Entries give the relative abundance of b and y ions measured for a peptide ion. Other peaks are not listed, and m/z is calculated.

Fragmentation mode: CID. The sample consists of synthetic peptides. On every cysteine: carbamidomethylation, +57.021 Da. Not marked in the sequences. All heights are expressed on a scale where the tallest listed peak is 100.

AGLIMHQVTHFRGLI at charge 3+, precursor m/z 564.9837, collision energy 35
<peaks>
1. (242.150,9) b3
2. (245.186,1) y2
3. (302.207,1) y3
4. (303.192,1) y5 2+
5. (312.170,1) b6 2+
6. (355.234,6) b4
7. (371.722,6) y6 2+
8. (376.200,1) b7 2+
9. (422.245,5) y7 2+
10. (458.309,5) y4
11. (471.780,13) y8 2+
12. (476.258,5) b9 2+
13. (486.274,4) b5
14. (535.809,12) y9 2+
15. (544.787,7) b10 2+
16. (604.338,49) y10 2+
17. (605.377,20) y5
18. (618.321,2) b11 2+
19. (623.333,4) b6
20. (669.859,100) y11 2+
21. (696.372,1) b12 2+
22. (724.883,2) b13 2+
23. (726.401,67) y12 2+
24. (742.436,10) y6
25. (751.392,2) b7
26. (781.425,9) b14 2+
27. (782.943,12) y13 2+
28. (811.453,7) y14 2+
29. (843.484,6) y7
30. (850.460,2) b8
31. (942.552,7) y8
32. (951.508,2) b9
33. (1070.611,2) y9
34. (1207.669,1) y10
35. (1235.635,1) b11
</peaks>

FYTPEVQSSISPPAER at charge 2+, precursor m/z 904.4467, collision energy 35
<peaks>
1. (304.162,1) y2
2. (311.139,2) b2
3. (375.199,1) y3
4. (412.187,6) b3
5. (472.246,4) y9 2+
6. (472.251,4) y4
7. (509.239,1) b4
8. (536.275,1) y10 2+
9. (569.304,91) y5
10. (585.809,1) y11 2+
11. (638.282,2) b5
12. (650.331,1) y12 2+
13. (656.336,57) y6
14. (698.857,100) y13 2+
15. (737.350,8) b6
16. (749.381,51) y14 2+
17. (769.420,10) y7
18. (830.912,1) y15 2+
19. (856.452,12) y8
20. (865.409,9) b7
21. (943.484,19) y9
22. (952.441,3) b8
23. (1039.473,4) b9
24. (1071.543,20) y10
25. (1152.557,17) b10
26. (1170.611,13) y11
27. (1239.589,34) b11
28. (1299.654,2) y12
29. (1336.642,1) b12
30. (1396.707,21) y13
31. (1433.695,1) b13
32. (1497.754,3) y14
33. (1504.732,2) b14
34. (1633.774,2) b15
</peaks>

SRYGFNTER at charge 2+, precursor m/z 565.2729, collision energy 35
<peaks>
1. (175.119,34) y1
2. (244.140,16) b2
3. (260.130,1) y4 2+
4. (304.162,5) y2
5. (306.150,1) b5 2+
6. (333.664,1) y5 2+
7. (362.175,2) y6 2+
8. (363.172,2) b6 2+
9. (405.209,15) y3
10. (407.204,4) b3
11. (413.696,2) b7 2+
12. (443.706,3) y7 2+
13. (464.225,6) b4
14. (478.217,3) b8 2+
15. (519.252,17) y4
16. (521.757,9) y8 2+
17. (611.294,12) b5
18. (666.321,13) y5
19. (723.342,46) y6
20. (725.337,17) b6
21. (826.384,15) b7
22. (886.405,72) y7
23. (955.427,100) b8
</peaks>

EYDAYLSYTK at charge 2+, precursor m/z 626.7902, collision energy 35
<peaks>
1. (248.160,6) y2
2. (293.113,3) b2
3. (306.174,1) y5 2+
4. (408.140,2) b3
5. (411.224,22) y3
6. (423.224,1) y7 2+
7. (479.177,3) b4
8. (480.737,5) y8 2+
9. (498.256,91) y4
10. (562.269,1) y9 2+
11. (611.340,100) y5
12. (642.241,4) b5
13. (755.325,5) b6
14. (774.403,73) y6
15. (842.357,3) b7
16. (845.440,13) y7
17. (960.467,21) y8
18. (1005.420,1) b8
19. (1106.468,1) b9
20. (1123.531,1) y9
</peaks>